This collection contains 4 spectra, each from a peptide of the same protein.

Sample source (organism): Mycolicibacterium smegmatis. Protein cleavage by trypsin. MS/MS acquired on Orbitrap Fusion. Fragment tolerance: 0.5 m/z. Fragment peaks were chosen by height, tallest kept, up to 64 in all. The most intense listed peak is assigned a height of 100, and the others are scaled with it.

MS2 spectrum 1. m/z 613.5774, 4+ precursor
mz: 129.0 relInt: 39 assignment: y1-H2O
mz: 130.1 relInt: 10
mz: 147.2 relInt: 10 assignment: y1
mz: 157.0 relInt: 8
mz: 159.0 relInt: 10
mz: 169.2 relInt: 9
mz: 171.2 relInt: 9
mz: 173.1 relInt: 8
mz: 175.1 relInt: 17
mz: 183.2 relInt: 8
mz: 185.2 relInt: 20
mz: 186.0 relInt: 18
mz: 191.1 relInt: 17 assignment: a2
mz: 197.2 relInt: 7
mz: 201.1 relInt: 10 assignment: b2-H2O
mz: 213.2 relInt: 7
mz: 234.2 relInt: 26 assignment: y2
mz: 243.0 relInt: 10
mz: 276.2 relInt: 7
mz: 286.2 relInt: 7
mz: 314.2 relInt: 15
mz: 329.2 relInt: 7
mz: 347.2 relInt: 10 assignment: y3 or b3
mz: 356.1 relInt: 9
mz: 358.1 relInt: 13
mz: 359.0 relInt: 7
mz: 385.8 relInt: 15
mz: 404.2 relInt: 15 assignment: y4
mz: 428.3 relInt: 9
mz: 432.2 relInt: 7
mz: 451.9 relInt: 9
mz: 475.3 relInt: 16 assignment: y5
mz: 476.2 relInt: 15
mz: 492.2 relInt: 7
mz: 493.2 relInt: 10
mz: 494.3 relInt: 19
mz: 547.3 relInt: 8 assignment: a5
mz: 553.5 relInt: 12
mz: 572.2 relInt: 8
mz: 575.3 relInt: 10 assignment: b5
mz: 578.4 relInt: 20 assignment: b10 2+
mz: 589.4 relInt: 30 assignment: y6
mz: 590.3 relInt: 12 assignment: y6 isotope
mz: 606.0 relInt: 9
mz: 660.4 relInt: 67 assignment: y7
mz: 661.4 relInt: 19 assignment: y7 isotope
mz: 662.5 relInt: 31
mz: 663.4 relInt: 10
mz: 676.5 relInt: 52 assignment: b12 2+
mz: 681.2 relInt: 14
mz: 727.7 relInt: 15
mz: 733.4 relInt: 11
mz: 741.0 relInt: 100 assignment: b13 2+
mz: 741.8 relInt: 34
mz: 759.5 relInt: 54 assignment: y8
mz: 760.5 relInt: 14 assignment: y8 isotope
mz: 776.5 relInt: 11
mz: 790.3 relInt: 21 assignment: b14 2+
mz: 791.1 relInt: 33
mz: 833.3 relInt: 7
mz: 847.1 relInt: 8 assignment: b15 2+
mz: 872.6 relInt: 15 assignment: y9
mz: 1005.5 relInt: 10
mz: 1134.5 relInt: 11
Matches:
* AFKEVEEHQGPVEVLVANAGISK (99%)

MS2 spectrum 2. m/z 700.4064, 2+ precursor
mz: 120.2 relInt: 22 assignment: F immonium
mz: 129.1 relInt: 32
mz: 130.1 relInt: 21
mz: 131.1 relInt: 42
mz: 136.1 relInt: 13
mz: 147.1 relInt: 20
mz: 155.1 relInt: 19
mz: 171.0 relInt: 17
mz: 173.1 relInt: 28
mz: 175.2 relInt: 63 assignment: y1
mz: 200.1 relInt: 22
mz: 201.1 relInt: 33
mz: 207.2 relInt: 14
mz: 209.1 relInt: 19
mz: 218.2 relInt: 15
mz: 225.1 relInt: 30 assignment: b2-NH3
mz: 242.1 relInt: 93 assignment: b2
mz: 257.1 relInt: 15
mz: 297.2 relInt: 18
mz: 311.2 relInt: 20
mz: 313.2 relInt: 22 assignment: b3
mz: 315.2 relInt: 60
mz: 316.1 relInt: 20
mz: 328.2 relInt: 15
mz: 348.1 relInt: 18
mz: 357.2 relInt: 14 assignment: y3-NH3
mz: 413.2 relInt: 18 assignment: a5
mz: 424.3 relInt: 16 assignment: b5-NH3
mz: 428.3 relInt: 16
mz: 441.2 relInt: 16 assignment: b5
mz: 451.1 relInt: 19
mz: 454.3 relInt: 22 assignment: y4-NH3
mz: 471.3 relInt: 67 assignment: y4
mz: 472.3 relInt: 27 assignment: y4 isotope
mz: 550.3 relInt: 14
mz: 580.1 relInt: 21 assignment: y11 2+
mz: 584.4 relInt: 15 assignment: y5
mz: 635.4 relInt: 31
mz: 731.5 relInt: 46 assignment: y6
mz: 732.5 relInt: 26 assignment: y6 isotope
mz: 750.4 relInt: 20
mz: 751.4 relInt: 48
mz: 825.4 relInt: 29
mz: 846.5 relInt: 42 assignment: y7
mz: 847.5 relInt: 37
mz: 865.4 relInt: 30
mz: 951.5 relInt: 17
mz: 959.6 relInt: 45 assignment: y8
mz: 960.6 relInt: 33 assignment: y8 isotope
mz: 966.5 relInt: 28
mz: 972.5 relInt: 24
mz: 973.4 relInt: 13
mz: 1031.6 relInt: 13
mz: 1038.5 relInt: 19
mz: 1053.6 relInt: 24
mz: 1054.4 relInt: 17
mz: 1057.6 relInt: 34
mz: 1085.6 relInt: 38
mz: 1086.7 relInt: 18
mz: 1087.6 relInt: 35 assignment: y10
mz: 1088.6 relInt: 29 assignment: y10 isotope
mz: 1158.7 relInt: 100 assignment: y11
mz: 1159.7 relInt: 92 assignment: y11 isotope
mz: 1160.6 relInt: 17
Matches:
* IQAGALDFIPAKR (99%)

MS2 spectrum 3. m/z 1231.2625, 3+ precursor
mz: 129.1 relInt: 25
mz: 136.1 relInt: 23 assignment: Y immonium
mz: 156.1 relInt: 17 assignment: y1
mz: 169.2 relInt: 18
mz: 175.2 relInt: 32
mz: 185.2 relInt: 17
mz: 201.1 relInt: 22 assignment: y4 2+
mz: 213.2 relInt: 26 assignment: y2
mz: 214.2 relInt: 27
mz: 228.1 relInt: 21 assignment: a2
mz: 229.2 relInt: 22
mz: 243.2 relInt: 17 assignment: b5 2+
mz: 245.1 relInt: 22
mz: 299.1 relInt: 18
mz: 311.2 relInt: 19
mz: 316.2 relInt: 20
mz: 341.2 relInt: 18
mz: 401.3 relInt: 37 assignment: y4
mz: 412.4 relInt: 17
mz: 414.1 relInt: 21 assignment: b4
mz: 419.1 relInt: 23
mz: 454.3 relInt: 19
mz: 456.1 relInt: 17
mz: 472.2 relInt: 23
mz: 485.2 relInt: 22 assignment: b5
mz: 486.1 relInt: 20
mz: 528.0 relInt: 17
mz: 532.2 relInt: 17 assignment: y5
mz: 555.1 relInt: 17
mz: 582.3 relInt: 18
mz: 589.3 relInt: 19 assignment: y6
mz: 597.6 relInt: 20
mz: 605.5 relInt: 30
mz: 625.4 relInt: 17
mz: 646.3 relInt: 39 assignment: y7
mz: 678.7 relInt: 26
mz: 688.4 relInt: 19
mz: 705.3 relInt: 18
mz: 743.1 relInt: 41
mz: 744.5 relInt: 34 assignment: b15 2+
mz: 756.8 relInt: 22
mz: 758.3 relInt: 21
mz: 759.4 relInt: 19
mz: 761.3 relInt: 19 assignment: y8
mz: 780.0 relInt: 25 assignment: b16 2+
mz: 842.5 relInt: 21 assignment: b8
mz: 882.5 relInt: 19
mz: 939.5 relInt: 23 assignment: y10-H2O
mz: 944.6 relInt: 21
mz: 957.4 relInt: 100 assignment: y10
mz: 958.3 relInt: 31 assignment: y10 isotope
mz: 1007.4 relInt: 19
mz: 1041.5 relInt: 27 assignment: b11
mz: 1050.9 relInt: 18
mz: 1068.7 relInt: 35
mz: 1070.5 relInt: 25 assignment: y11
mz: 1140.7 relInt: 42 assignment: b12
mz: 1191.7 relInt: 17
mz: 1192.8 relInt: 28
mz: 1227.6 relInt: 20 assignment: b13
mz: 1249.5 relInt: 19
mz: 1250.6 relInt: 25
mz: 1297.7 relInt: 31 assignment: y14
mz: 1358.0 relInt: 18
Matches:
* RVGTAEEVAGAVSFLASEDASYIAGAVIPVDGGMGMGH (99%)

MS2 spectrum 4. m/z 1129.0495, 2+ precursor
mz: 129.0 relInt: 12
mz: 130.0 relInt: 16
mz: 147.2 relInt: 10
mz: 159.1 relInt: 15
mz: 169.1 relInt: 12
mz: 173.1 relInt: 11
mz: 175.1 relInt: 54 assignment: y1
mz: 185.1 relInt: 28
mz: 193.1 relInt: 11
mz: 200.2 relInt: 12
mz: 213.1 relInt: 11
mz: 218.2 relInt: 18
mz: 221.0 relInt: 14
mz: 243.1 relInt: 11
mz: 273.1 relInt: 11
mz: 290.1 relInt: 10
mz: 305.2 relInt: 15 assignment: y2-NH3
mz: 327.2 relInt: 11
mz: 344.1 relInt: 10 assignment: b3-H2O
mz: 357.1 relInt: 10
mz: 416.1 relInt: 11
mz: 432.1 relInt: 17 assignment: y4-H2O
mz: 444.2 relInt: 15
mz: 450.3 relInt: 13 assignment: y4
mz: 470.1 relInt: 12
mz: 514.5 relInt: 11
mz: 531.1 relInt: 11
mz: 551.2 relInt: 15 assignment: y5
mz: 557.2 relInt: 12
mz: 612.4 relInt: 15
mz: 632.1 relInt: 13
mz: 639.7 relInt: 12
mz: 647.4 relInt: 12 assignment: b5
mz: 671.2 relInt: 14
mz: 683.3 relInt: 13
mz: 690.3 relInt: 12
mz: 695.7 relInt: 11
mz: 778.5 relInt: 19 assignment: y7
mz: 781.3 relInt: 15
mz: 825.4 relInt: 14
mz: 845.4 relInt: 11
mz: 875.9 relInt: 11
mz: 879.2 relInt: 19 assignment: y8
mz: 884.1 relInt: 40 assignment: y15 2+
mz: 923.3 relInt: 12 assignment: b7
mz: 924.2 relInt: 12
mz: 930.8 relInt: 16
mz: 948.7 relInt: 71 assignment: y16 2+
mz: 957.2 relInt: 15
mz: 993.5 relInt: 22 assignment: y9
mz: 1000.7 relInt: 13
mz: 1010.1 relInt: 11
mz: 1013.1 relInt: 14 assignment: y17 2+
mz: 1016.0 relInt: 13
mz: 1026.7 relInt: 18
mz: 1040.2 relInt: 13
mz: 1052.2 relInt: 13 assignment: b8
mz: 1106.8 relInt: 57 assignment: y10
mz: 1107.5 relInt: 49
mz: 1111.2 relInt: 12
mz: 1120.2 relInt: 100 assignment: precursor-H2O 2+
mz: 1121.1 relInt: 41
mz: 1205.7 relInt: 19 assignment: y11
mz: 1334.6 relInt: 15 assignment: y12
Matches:
* MTEERFEEVINTNLTGAFR (99%)

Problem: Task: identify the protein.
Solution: 3-oxoacyl-[acyl-carrier-protein] reductase MabA (mabA, P71534).

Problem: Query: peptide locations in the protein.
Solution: AFKEVEEHQGPVEVLVANAGISK (79-101), MTEERFEEVINTNLTGAFR (108-126), IQAGALDFIPAKR (206-218), RVGTAEEVAGAVSFLASEDASYIAGAVIPVDGGMGMGH (218-255).

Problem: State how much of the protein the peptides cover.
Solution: 92 of 255 amino acid residues (36%).